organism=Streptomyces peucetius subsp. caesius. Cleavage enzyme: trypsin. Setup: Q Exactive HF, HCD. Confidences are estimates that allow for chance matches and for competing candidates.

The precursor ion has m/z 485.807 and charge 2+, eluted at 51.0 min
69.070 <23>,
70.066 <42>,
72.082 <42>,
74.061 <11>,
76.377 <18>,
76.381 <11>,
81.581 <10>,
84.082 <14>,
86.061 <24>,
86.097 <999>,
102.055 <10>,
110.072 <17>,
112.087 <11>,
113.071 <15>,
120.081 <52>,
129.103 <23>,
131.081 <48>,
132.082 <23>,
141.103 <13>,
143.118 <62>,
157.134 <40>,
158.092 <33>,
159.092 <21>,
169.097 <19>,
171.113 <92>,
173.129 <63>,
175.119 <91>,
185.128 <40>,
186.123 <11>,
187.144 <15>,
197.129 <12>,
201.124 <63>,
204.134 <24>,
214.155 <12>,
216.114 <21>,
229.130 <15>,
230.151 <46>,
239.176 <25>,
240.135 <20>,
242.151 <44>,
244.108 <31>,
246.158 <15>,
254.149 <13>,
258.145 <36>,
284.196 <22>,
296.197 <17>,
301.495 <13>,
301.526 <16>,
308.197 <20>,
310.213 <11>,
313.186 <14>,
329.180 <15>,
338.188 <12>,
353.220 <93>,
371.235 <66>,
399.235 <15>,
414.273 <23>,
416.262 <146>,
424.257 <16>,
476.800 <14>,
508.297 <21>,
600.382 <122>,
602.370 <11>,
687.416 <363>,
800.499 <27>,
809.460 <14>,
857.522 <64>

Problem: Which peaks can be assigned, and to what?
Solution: 175.119 -> y1 +R; 246.158 -> y2 +A; 416.262 -> y4 +GL; 600.382 -> y6 +IA; 687.416 -> y7 +S; 800.499 -> y8 +I; 857.522 -> y9 +G; 171.113 -> b2 +LG; 284.196 -> b3 +I; 158.092 -> y1-NH3; 229.130 -> y2-NH3; 399.235 -> y4-NH3; 353.220 -> b4-H2O; 143.118 -> a2; 476.800 -> prec-H2O^2+; 157.134 -> internal IA-CO; 173.129 -> internal IS-CO; 185.128 -> internal IA; 201.124 -> internal IS; 240.135 -> internal GIS-H2O; 242.151 -> internal IAG; 258.145 -> internal GIS; 313.186 -> internal AGLA; 329.180 -> internal SIAG; 86.097 -> imm L/I; 112.087 -> imm R-NH3

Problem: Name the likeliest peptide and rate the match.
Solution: LGISIAGLAR [99%]

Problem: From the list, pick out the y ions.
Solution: y1, y2, y4, y6, y7, y8 and y9.

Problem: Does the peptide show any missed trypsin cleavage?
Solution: Missed sites: 0.

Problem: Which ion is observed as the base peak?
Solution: The m/z 86.097 peak is imm L/I, meaning the immonium ion of leucine or isoleucine.